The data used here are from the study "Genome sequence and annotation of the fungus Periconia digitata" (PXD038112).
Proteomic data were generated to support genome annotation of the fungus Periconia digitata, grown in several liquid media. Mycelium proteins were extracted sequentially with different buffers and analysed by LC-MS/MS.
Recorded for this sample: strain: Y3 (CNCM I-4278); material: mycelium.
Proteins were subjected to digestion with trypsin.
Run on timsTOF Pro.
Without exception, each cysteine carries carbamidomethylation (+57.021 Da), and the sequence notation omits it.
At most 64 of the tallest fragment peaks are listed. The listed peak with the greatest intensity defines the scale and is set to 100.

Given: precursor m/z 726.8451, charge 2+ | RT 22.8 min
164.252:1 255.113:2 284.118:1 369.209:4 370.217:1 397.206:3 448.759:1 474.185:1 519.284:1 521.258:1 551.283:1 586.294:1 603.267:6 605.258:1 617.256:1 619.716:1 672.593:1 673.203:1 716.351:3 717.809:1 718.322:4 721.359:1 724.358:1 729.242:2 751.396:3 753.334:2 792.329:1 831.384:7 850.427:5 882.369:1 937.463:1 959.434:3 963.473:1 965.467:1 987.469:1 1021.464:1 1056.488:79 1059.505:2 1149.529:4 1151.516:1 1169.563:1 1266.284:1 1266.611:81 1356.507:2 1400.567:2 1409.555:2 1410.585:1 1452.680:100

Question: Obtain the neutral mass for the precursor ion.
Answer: Multiplying (m/z − 1.00728) by 2 gives a neutral mass of 1451.676 Da.

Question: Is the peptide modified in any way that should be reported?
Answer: No modifications to list.

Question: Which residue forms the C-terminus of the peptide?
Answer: R (arginine).

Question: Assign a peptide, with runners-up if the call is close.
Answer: GEPLPQDLSPDER, 99%

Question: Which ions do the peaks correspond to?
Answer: 284.12 -> b3 | 369.21 -> a4 | 397.21 -> b4 | 603.27 -> y5 | 716.35 -> y6 | 718.32 -> prec-NH3^2 | 831.38 -> y7 | 850.43 -> b8 | 937.46 -> b9 | 959.43 -> y8 | 1056.49 -> y9 | 1149.53 -> b11 | 1169.56 -> y10 | 1266.61 -> y11 | 1452.68 -> prec

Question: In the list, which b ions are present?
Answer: b3, b4, b8, b9 and b11.

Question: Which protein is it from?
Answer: Serine/threonine-protein kinase TOR (PDIGIT_LOCUS13459, A0A9W4UR21), residues 1095 to 1107.

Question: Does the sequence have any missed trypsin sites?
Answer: No, none.